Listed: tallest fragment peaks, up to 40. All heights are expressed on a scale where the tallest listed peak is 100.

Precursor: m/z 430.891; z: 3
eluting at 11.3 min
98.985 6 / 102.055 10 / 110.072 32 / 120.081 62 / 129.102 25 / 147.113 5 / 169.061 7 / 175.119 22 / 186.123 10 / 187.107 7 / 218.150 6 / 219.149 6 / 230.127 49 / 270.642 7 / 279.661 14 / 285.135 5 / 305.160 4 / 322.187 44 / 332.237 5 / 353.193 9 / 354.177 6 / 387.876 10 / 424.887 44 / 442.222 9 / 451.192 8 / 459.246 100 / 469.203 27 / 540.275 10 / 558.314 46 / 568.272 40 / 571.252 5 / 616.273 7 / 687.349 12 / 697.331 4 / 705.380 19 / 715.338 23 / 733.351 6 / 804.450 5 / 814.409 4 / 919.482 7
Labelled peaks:
175.12,y1 +R
322.19,y2 +F
459.25,y3 +H
230.13,y3(2+)
558.31,y4 +V
279.66,y4(2+)
705.38,y5 +F
353.19,y5(2+)
804.45,y6 +V
919.48,y7 +D
387.88,y10(3+) +GGK
733.35,b7
305.16,y2-NH3
442.22,y3-NH3
169.06,b2-H2O
354.18,b4-H2O
469.20,b5-H2O
568.27,b6-H2O
285.14,b6-NH3(2+)
715.34,b7-H2O
814.41,b8-H2O
102.06,a1
424.89,parent-H2O(3+)
186.12,int(GK)
110.07,imm H
120.08,imm F
Sequence: EGGKDVFVHFR [very strong, 99%]
Theoretical neutral mass: 1289.6517 Da; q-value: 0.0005; Precursor neutral mass: 1289.651 Da; Order not shown by the fragments: G2-K4

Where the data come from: Environmental isolates cultivated from high-altitude Andean lakes were identified by tandem mass spectrometry proteotyping and compared with 16S rRNA gene sequencing. This dataset holds the shotgun proteome of isolate SS13, a potential new genus related to Chromatiaceae/Alteromonadaceae, searched against a Rheinheimera pan-proteome and its own genome-derived database. Sample conditions: organism: unclassified Chromatiaceae bacterium; strain: isolate SS13; material: cells. Digestion enzyme: trypsin. Tandem mass spectra were obtained on Q Exactive HF.